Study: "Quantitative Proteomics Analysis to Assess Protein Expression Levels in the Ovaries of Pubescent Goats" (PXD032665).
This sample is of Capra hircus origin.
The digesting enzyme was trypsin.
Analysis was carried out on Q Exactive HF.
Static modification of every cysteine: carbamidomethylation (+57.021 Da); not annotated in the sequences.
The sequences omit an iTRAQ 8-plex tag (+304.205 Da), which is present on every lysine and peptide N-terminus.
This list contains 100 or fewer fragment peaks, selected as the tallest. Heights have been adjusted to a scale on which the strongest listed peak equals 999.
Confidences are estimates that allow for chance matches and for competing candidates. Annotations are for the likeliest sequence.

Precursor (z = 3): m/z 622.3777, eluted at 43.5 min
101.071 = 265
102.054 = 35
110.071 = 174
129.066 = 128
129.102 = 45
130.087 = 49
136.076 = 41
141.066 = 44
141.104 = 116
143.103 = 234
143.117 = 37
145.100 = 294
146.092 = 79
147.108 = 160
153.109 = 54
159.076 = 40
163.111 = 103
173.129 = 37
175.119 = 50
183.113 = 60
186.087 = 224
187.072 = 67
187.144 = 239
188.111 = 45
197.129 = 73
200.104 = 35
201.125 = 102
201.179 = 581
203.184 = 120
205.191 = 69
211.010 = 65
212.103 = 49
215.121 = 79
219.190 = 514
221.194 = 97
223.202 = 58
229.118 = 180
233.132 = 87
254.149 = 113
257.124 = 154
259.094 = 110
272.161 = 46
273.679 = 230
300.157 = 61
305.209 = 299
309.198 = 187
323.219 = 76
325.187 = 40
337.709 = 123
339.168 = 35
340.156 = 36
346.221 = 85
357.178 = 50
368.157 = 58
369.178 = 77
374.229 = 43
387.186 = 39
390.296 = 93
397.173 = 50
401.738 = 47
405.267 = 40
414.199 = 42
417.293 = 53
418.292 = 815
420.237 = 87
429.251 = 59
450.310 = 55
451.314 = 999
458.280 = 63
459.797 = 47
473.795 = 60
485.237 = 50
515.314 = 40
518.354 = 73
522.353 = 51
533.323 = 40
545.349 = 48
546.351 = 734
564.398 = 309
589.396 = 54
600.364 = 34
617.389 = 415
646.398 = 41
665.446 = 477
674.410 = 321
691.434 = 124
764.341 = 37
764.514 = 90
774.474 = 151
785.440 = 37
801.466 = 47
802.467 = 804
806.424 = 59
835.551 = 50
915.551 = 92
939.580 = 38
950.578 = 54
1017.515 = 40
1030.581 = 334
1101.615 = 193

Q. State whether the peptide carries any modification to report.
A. Modifications to report: none.

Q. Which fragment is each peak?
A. y1 +K = 451.314, y2 +L = 564.398, y3 +T = 665.446, y4 +V = 764.514, y5 +A = 835.551, y6 +D = 950.578, b1 +I = 418.292, b2 +Q = 546.351, b3 +A = 617.389, b4 +G = 674.410, b5 +Q = 802.467, b6 +I = 915.551, b7 +D = 1030.581, b8 +A = 1101.615, b3-NH3 = 600.364, b5-NH3 = 785.440, a1 = 390.296, a2 = 518.354, a3 = 589.396, a5 = 774.474, internal AG = 129.066, internal DA-CO = 159.076, internal GQ = 186.087, internal DA = 187.072, internal QA = 200.104, internal ID = 229.118, internal AVT-H2O = 254.149, internal QAG = 257.124, internal AVT = 272.161, internal DAVT = 387.186, internal GQID = 414.199, imm(Q) = 101.071, cleaved tag = 305.209

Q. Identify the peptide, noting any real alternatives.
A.
  IQAGQIDAVTLK, 0.99

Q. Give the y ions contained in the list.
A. y1, y2, y3, y4, y5 and y6.

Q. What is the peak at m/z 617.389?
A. At m/z 617.389: b3, corresponding to the first 3 residues (IQA), charge 1+.

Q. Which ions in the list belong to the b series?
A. b1, b2, b3, b4, b5, b6, b7 and b8.

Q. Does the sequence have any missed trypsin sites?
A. The peptide contains none.